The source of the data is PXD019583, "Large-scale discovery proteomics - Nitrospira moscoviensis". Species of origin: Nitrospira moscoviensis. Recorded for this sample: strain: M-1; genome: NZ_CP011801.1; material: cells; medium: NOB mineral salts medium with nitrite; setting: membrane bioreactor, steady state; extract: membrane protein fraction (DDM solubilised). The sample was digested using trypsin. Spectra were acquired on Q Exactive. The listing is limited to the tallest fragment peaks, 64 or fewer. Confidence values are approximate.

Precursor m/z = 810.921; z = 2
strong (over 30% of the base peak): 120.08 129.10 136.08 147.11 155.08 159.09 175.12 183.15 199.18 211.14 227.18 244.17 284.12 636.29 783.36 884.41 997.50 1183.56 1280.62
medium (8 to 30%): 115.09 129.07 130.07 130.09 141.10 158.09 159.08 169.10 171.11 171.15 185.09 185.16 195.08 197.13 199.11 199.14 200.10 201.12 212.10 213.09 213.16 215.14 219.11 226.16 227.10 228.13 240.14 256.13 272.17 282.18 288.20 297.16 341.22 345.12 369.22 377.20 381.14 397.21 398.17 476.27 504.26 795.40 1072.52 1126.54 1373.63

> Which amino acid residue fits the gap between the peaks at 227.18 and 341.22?
The spacing comes out at 114.04. That corresponds to asparagine (N), residue mass 114.04.

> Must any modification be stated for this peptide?
Yes, the following: carbamidomethylation on C10.

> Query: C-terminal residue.
Arginine [R].

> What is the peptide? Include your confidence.
LLNPGEITFC(+57.02)VMAR
Confidence: very high, 99%

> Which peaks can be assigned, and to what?
  120.08 F immonium
  155.08 int PG
  158.09 y1-NH3
  175.12 y1
  197.13 int IT-H2O
  199.18 a2
  212.10 int NP
  215.14 int IT
  227.18 b2
  228.13 int LN
  284.12 int PGE
  341.22 b3
  377.20 y3
  397.21 int PGEI
  398.17 int NPGE
  476.27 y4
  636.29 y5
  783.36 y6
  884.41 y7
  997.50 y8
  1126.54 y9
  1183.56 y10
  1280.62 y11

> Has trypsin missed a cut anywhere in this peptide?
Count: 0.

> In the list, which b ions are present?
b2 and b3.